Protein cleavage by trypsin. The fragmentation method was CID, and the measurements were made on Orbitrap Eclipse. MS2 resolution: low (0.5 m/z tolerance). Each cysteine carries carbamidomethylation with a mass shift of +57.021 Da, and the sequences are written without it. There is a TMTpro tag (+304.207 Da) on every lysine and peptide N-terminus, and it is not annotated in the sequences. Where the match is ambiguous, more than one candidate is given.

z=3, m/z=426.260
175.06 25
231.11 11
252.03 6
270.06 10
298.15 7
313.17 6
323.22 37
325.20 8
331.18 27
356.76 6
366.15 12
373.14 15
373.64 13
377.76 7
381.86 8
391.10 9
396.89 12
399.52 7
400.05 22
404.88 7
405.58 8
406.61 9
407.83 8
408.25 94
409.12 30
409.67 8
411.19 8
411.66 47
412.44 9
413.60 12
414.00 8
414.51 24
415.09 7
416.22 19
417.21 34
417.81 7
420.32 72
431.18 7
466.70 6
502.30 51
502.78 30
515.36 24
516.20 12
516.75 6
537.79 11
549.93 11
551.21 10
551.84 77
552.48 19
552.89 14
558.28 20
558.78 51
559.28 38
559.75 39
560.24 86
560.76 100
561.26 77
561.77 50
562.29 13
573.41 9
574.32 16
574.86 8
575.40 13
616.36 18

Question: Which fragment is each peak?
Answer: 175.06 [y1] | 416.22 [y4] | 616.36 [y6] | 231.11 [b1(2+)] | 331.18 [b3(2+)] | 381.86 [b4(2+)] | 431.18 [b5(2+)] | 466.70 [b6(2+)] | 502.30 [b7(2+)] | 551.84 [b8(2+)] | 515.36 [y5 or b2-NH3] | 420.32 [prec-H2O(3+)]

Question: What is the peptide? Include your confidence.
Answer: RAETVAAVR
Reliability: almost certain